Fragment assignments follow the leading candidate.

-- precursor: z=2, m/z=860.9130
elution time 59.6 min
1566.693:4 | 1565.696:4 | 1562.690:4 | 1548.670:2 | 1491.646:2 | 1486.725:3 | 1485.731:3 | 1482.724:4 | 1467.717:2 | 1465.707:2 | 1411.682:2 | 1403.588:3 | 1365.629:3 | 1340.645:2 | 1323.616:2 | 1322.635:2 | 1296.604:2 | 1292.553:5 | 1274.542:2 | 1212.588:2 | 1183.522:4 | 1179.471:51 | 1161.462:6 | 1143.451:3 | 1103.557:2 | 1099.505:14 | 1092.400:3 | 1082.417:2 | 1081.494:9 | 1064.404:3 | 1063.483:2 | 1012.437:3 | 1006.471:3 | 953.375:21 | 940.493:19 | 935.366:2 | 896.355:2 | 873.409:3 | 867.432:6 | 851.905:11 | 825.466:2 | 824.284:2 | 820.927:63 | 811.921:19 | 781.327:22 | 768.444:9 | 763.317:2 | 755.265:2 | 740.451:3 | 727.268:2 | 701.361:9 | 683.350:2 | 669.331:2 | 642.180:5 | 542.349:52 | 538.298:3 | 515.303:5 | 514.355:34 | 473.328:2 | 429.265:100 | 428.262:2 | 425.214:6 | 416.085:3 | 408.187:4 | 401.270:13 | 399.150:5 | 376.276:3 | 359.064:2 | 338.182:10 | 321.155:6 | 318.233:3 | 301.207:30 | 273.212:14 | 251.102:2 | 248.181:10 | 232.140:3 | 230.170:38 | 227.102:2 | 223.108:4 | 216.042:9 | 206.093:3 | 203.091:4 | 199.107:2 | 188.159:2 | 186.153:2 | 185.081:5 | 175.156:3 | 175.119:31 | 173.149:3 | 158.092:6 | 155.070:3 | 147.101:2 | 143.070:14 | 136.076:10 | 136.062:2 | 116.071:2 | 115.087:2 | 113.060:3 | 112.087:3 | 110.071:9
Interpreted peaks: y1+ (175.119); y2+ (338.182); y3+ (425.214); y4+ (538.298); y5+ (781.327); y6+ (896.355); y7+ (953.375); y8+ (1082.417); y9+ (1179.471); y10+ (1292.553); b1+ (301.207); b2+ (429.265); b3+ (542.349); b5+ (768.444); b6+ (825.466); b7+ (940.493); b8+ (1183.522); b9+ (1296.604); y1-NH3+ (158.092); y2-NH3+ (321.155); y3-NH3+ (408.187); y5-H2O+ (763.317); y7-H2O+ (935.366); y8-H2O+ (1064.404); y9-H2O+ (1161.462); y10-H2O+ (1274.542); y11-NH3+ (1403.588); b10-H2O+ (1365.629); a1+ (273.212); a2+ (401.270); a3+ (514.355); a5+ (740.451); precursor-H3PO4++ (811.921); precursor-H2O++ (851.905); int. PE-CO (199.107); int. SY-CO (223.108); int. PE (227.102); int. SY (251.102); int. DY(ph) (359.064); int. PEGD (399.150); int. GDY(ph) (416.085); int. PEGDY(ph) (642.180); int. PEGDY(ph)L (755.265); imm(R-NH3) (112.087); imm(Y) (136.076); imm(Y(ph)) (216.042); intact tag (230.170)
Call: (tmt)-AQIPEGDY(ph)LSYR
Match confidence: confident
Mods: a TMT 6/10/11-plex tag on the N-terminus and phosphorylation on Y8
Elemental formula: C71[13C]4H115N17[15N]O26P
Intensity explained: 70%
Bonds covered: 11 of 11
Protein match: Erbin (ERBIN, Q96RT1)
Position in protein: 1097-1108
Taxon: Homo sapiens

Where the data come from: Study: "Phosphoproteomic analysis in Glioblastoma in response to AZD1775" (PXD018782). The origin of the sample is Homo sapiens. Recorded for this sample: strain: patient-derived xenograft line GBM84; material: glioblastoma xenograft tumour tissue; health: glioblastoma; method: TMT10plex labelling. The proteins had been digested by trypsin. Peptides were fragmented with HCD.